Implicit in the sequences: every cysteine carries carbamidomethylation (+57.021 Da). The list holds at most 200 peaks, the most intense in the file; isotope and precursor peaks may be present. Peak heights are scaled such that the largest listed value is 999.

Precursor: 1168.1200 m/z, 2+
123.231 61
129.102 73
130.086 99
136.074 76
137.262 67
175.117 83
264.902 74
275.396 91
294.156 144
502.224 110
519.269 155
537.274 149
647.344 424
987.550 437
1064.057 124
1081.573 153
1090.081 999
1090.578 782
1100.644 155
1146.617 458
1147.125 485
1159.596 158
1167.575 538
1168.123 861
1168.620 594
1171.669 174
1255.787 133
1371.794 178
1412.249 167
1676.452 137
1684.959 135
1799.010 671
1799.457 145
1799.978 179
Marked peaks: 175.117 y1 +R, 647.344 y6, 987.550 y10, 1100.644 y11 +L, 1171.669 y12 +A, 1371.794 y14 +LS, 1684.959 y17 +AQN, 1799.010 y19 +GG, 1090.081 y23^2+, 294.156 b2 +[+43.0058]-LH, 537.274 b5 +GSV, 1081.573 y23-NH3^2+, 519.269 b5-H2O, 129.102 a1, 1159.596 p-NH3^2+, 1168.123 p^2+, 1090.578 y23^2+ isotope, 1168.620 p^2+ isotope
Plausible peptides: {"[+43.0058]-LHGSVGGAQNLSALGALVSLSNAR": 0.90}
PTMs: carbamylation on the N-terminus | Monoisotopic mass: 2334.2404 Da | Precursor mass error: -6.4 ppm | Share of listed intensity explained: 68% | Order not fixed by the main ion series: G3-V5, A8-N10, L11-S12, G15-V18, S19-A23

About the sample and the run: The sample is from Homo sapiens. Experimental condition: run type: fraction series; strain: HEK293; material: cells; dose: 1 mg peptide; fraction: 06. Enzyme used for proteolysis: trypsin. How were the ions fragmented? By HCD.